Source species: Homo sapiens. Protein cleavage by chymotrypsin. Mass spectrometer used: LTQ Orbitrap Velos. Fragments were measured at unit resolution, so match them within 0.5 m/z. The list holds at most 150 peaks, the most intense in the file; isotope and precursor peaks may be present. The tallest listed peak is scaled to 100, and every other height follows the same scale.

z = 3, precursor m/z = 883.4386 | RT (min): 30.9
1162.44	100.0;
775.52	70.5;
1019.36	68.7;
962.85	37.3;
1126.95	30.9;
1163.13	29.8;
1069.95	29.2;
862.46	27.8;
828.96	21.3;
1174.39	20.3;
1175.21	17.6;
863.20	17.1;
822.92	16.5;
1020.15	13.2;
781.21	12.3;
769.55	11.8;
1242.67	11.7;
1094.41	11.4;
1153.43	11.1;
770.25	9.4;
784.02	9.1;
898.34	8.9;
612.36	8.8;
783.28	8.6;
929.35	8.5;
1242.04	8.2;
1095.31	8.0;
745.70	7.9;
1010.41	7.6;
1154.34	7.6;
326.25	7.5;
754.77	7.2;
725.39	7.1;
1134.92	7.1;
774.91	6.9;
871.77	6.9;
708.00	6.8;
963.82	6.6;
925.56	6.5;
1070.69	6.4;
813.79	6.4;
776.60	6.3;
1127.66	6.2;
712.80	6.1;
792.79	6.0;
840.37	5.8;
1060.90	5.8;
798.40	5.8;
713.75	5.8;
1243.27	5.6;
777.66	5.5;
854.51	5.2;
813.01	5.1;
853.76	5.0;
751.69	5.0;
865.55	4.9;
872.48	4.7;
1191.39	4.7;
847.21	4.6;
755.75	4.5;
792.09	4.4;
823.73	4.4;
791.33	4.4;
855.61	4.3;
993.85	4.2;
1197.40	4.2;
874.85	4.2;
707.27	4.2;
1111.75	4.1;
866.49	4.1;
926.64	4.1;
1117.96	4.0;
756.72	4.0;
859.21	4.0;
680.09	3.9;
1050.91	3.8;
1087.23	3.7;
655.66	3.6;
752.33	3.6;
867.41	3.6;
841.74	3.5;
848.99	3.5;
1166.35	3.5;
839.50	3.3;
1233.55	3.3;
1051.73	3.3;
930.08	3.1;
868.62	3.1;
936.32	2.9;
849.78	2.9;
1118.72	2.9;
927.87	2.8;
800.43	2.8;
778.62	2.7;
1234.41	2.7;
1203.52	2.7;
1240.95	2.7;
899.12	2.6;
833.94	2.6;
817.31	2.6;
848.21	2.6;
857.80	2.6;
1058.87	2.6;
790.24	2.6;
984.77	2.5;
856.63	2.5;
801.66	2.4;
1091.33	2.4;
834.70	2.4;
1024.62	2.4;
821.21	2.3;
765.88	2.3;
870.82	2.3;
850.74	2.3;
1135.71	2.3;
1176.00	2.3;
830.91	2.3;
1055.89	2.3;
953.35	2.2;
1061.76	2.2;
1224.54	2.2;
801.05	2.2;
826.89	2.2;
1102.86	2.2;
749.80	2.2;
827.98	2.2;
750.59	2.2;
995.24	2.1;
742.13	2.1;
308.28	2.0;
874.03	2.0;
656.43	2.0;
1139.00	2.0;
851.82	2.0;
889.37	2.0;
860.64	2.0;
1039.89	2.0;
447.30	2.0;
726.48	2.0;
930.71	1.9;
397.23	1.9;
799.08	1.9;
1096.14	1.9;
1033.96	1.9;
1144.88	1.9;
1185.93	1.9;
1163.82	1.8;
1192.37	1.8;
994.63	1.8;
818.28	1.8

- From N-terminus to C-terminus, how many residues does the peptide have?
  Peptide length = 24 residues.

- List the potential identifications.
  APVISAEKAYHEQLSVAEITNAC(cam)F
How sure: 0.99

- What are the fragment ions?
  612.36: y5, 725.39: y6, 726.48: y6 13C, 769.55: b14^2, 775.52: b22^3, 862.46: b16^2, 898.34: b17^2, 962.85: b18^2, 1019.36: b19^2, 1069.95: b20^2, 1094.41: y10-17, 1095.31: y10-17 13C, 1126.95: b21^2, 1162.44: b22^2, 1224.54: y11, 1242.04: b23^2